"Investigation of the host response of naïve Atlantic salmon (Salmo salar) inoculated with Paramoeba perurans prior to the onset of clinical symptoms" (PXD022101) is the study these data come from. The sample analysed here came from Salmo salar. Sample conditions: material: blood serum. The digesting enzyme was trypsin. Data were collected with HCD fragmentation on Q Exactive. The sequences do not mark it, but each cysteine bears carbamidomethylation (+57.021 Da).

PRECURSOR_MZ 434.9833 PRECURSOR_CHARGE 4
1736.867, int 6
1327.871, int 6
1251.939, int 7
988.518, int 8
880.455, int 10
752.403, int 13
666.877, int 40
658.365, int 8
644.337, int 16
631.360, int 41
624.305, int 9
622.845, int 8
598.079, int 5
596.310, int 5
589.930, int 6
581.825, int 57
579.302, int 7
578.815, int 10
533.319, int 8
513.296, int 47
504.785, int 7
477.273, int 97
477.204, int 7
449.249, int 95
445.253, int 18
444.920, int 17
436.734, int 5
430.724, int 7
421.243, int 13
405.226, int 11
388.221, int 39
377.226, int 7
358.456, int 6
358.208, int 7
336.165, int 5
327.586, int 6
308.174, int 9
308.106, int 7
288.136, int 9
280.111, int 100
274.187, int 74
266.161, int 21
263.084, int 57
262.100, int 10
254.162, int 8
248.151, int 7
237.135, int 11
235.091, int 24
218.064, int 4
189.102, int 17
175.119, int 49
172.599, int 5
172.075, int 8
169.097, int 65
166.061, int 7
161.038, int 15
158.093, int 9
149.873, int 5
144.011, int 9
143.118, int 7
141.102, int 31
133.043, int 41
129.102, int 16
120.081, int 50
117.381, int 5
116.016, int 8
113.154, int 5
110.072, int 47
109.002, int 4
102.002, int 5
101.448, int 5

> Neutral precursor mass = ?
Take the m/z, subtract 1.00728, multiply what remains by 4, and you get 1735.904 Da.

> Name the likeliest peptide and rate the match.
CFPAVHKPRPSGEVR
Reliability: 90%

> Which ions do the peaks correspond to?
y1 175.119; y2 274.187; y6 644.337; y8++ 449.249; y9++ 513.296; y10++ 581.825; y10+++ 388.221; y11++ 631.360; y11+++ 421.243; y12++ 666.877; y12+++ 444.920; y13+++ 477.273; y13++++ 358.208; b2 308.106; y1-NH3 158.093; y9-NH3++ 504.785; y11-NH3++ 622.845; y12-NH3++ 658.365; a1 133.043; a2 280.111; p-NH3++++ 430.724; internal PA-CO 141.102; internal PA 169.097; internal VH 237.135; internal PR 254.162; internal HK 266.161; internal AVH 308.174; internal PAVH 405.226; internal PAVHK 533.319; imm. H 110.072; imm. F 120.081; y13++++ M+1 358.456; y12+++ M+1 445.253